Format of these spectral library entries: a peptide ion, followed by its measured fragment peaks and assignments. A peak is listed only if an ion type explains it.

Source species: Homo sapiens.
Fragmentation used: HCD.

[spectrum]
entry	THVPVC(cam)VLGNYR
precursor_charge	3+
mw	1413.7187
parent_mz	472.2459
m/z           intensidad    asignación
=========================================
110.071       12            imm(H)
133.043       56            imm(C(cam))
136.075       18            imm(Y)
158.092       8             y1-NH3
175.119       21            y1
221.103       6             b2-H2O
239.113       39            b2
321.154       10            y2-NH3
338.181       90            b3
357.159       13            internal PVC(cam)
452.223       7             y3
456.227       5             internal VPVC(cam)
492.220       8             y4-NH3
509.246       100           y4
534.307       28            b5
622.329       77            y5
694.333       21            b6
721.398       25            y6
793.403       6             b7
Est. probability: 99%

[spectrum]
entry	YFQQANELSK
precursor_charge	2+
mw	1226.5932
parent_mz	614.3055
m/z           intensidad    asignación
=========================================
120.081       45            imm(F)
129.103       18            y1-H2O
130.087       8             y1-NH3
136.076       77            imm(Y)
147.113       10            y1
234.145       23            y2
244.093       9             internal NE
257.126       4             internal QQ
276.135       12            internal FQ
283.145       100           a2
311.138       14            b2
315.130       3             internal ANE
347.230       16            y3
450.233       31            y8-H2O^2+
476.271       7             y4
590.317       13            y5
661.353       30            y6
771.399       4             y7-H2O
772.388       23            y7-NH3
789.411       19            y7
899.463       9             y8-H2O
900.449       36            y8-NH3
917.468       18            y8
1064.549      4             y9
Est. probability: 99%

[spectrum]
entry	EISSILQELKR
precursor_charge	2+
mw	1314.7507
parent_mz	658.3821
m/z           intensidad    asignación
=========================================
175.119       71            y1
215.139       13            a2
242.149       10            internal LQ
303.213       16            y2
328.197       15            y5-H2O^2+
328.689       13            y5-NH3^2+
393.744       11            y6^2+
416.297       43            y3
527.326       10            y4-H2O
537.319       15            y9^2+
545.340       64            y4
655.385       20            y5-H2O
656.373       39            y5-NH3
673.398       100           y5
769.458       9             y6-NH3
786.482       72            y6
899.563       10            y7
986.601       13            y8
1073.622      22            y9
Est. probability: 99%

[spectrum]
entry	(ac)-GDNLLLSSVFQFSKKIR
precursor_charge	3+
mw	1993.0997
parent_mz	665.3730
m/z           intensidad    asignación
=========================================
120.081       100           imm(F)
175.119       11            y1
215.066       12            b2
230.077       47            internal DN
301.114       8             a3
329.109       72            b3
414.198       13            a4
442.193       51            b4
544.393       8             y4
555.278       11            b5
631.426       36            y5
720.417       50            y12^2+
776.962       14            y13^2+
778.484       27            y6
906.548       13            y7
1053.628      25            y8
Est. probability: 99%

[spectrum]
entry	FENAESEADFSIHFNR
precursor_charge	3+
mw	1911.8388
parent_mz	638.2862
m/z           intensidad    asignación
=========================================
110.072       4             imm(H)
120.081       100           imm(F)
158.092       12            y1-NH3
175.118       9             y1
199.071       7             internal ES-H2O
201.087       6             internal AE
217.081       10            internal ES
249.123       58            a2
277.118       29            b2
287.147       6             y4^2+
288.118       6             internal AES
289.161       10            y2
297.120       6             internal ENA-H2O
315.129       11            internal ENA
387.205       5             y6^2+
391.162       9             b3
403.148       4             internal SEAD
436.231       30            y3
460.738       7             y7^2+
553.771       6             y9^2+
556.262       4             y4-NH3
573.288       59            y4
661.809       4             y11^2+
662.306       5             y11^2+ iso1
686.373       17            y5
773.403       29            y6
920.471       25            y7
1035.498      18            y8
1106.535      16            y9
1235.578      5             y10
1322.602      7             y11
Est. probability: 99%